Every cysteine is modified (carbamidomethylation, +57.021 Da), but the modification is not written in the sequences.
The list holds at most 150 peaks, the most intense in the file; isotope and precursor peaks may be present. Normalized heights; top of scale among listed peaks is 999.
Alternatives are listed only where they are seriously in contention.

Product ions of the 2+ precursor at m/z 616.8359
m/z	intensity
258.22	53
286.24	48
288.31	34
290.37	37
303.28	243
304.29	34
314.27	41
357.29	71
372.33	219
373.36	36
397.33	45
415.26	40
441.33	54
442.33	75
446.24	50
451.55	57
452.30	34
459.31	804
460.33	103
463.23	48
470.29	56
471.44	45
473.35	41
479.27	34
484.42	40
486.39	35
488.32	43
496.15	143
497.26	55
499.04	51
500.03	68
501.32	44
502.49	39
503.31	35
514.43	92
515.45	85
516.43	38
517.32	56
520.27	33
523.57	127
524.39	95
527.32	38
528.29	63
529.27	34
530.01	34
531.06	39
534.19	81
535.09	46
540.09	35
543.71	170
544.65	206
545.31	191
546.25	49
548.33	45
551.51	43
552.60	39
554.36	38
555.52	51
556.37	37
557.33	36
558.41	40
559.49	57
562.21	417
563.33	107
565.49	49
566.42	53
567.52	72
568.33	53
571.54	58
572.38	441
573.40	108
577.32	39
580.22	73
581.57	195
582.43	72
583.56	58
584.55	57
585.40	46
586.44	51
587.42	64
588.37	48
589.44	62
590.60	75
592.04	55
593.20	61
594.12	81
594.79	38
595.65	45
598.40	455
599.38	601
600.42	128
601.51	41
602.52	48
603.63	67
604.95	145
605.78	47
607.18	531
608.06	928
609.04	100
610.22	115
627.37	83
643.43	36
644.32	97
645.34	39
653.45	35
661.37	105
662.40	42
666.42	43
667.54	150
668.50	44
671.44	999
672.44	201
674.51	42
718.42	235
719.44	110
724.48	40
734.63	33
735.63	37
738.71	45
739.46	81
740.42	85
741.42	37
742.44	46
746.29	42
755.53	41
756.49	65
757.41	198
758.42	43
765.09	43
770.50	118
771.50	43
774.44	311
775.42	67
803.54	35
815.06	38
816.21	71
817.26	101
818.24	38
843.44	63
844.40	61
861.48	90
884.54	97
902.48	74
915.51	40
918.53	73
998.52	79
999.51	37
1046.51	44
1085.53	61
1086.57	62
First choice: FSNNVVISPQK [very strong, 99%]
Modified residues: none
Elemental formula: C55H89N15O17
Share of listed intensity explained: 41%
Precursor neutral mass: 1231.657 Da
Order taken from the database: F1-N3, P9-Q10
Peak labels:
y(2)-NH3 258.22
y(3) 372.33
y(3) M+1 373.36
b(4)-NH3 446.24
y(4) 459.31
y(4) M+1 460.33
b(4) 463.23
b(5)-NH3 545.31
b(5)-NH3 M+1 546.25
y(5)-H2O 554.36
b(5) 562.21
b(5) M+1 563.33
y(5) 572.38
y(5) M+1 573.40
precursor-H2O 2+ 608.06
b(6)-NH3 644.32
b(6)-NH3 M+1 645.34
y(6)-H2O 653.45
b(6) 661.37
b(6) M+1 662.40
y(6) 671.44
y(6) M+1 672.44
b(7)-NH3 757.41
b(7)-NH3 M+1 758.42
y(7) 770.50
y(7) M+1 771.50
b(7) 774.44
b(7) M+1 775.42
b(8)-H2O 843.44
b(8) 861.48
y(8) 884.54
b(10) 1086.57

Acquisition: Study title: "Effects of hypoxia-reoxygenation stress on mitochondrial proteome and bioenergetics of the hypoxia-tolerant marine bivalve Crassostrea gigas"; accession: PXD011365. organism=Magallana gigas. Sample conditions: material: gill mitochondria; extract: phosphoprotein-enriched mitochondrial proteins. For digestion, trypsin was used. Fragments were measured at unit resolution, so match them within 0.5 m/z.